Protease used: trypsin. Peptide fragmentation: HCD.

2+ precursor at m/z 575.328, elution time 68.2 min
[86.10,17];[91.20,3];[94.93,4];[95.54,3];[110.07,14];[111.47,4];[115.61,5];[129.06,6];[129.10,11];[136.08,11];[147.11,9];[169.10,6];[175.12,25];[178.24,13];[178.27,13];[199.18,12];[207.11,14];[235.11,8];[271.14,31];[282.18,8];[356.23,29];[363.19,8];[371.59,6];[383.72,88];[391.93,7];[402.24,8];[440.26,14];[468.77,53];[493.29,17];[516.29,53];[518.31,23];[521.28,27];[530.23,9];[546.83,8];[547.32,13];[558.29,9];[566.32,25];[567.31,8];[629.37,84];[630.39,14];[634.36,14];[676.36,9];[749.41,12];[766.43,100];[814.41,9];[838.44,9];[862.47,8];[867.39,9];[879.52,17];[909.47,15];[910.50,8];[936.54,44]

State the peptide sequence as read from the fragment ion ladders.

With a charge of 2+, the precursor at m/z 575.328 amounts to 1148.641 Da as a neutral molecule.

y-ion ladder, read starting at the C-terminus, from H2O plus a proton (19.018):
y1 175.12: +156.10 = R
y3 402.24: +227.12 = a gap that may be A + R, or L/I + N, or Q + V (this step gives no order)
y4 516.29: +114.05 = N
y5 629.37: +113.08 = L/I
y6 766.43: +137.06 = H
y7 879.52: +113.09 = L/I
y8 936.54: +57.02 = G
Last y ion to MH+: 213.11 = a gap that may be G + R, or N + V (this step gives no order)

b ladder as read from the N-terminus, with a proton (1.007) as the base:
b? 271.14: +270.13 = a gap that may be N + R (this step gives no order)
b? 521.28: +250.14 = a gap that may be H + L/I (this step gives no order)
b? 634.36: +113.08 = L/I
b? 862.47: +228.11 = a gap that may be D + L/I, or E + V, or M + P (this step gives no order)
(MH+ - H2O) less the final b ion: 269.17 = a gap that may be L/I + R (this step gives no order)

Across the two ladders, b 862.47 to the complement of y 402.24: 114.05 = N
Across the two ladders, b 862.47 to the complement of y 175.12: 113.07 = L/I

These steps get as far as (213.11 Da)GLHLNNLR, leaving the gaps open. I and L are not distinguished.

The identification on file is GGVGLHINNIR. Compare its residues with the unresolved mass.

GGV accounts for the 213.11 gap (calc. 213.111).
Calculated mass 1148.641 Da; observed 1148.641 Da.

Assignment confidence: 99%
Assigned peaks: y6 = 766.43, y6++ = 383.72, y5 = 629.37, y4 = 516.29, y8++ = 468.77, y8 = 936.54, b4 = 271.14, b6 = 521.28, p-H2O++ = 566.32, y1 = 175.12, y9++ = 518.31, imm. L/I = 86.10, y7 = 879.52, a6 = 493.29, b7 = 634.36, imm. H = 110.07, y7++ = 440.26, y6-NH3 = 749.41, y3 = 402.24, b9 = 862.47